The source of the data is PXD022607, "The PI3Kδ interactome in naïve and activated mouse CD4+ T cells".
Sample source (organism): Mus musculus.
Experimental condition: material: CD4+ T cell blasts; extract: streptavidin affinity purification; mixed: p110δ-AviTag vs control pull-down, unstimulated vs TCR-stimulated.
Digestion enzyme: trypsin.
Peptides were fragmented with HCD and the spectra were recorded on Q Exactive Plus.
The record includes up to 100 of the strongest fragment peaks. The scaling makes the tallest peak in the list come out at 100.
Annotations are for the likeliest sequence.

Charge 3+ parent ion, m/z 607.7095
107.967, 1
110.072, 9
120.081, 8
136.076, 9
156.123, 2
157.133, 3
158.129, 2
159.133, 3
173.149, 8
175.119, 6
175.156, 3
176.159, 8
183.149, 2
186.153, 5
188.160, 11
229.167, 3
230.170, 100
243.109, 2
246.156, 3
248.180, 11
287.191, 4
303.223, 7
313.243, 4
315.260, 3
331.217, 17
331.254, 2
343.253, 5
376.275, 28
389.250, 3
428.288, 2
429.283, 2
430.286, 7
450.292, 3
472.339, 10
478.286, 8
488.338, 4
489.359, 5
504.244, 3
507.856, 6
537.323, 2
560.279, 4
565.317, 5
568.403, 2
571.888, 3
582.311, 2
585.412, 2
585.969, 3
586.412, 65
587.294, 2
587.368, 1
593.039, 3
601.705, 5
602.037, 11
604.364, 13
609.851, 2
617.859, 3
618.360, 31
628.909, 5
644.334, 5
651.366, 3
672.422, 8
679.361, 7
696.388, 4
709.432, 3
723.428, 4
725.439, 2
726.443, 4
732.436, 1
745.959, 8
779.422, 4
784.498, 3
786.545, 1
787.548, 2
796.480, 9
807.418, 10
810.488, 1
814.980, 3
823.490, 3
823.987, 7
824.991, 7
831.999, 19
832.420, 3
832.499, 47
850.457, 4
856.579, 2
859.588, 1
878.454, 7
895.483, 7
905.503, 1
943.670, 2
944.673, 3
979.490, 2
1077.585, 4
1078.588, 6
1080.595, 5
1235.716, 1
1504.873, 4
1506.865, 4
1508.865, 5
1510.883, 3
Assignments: 376.28 -> y1+ +K(+229.16) | 489.36 -> y2+ +L | 586.41 -> y3+ +P | 943.67 -> y4+ +K(+229.16) | 472.34 -> y4++ | 507.86 -> y5++ +A | 571.89 -> y6++ +Q | 628.91 -> y7++ +N | 672.42 -> y8++ +S | 745.96 -> y9++ +F | 331.22 -> b1+ +(+229.16)-T | 478.29 -> b2+ +F | 565.32 -> b3+ +S | 679.36 -> b4+ +N | 807.42 -> b5+ +Q | 878.45 -> b6+ +A | 1235.72 -> b7+ +K(+229.16) | 618.36 -> b7++ | 723.43 -> b9++ +PL | 568.40 -> y3-H2O+ | 609.85 -> b7-NH3++ | 303.22 -> a1+ | 450.29 -> a2+ | 537.32 -> a3+ | 651.37 -> a4+ | 779.42 -> a5+ | 850.46 -> a6+ | 601.71 -> p-H2O+++ | 602.04 -> p-NH3+++ | 120.08 -> Imm-F | 230.17 -> cleaved tag | 944.67 -> y4+ isotope
Plausible peptides:
1. (+229.16)-TFSNQAK(+229.16)PLK(+229.16): confident, 99%
Theoretical neutral mass: 1820.1129 Da
Precursor error: -3.4 ppm
Share of listed intensity explained: 53%
Backbone bonds with an ion: 9 of 9
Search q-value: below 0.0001
From protein: Nuclear pore complex protein Nup214 (Nup214, Q80U93)
Position in protein: 127-136
Protein's organism: Mus musculus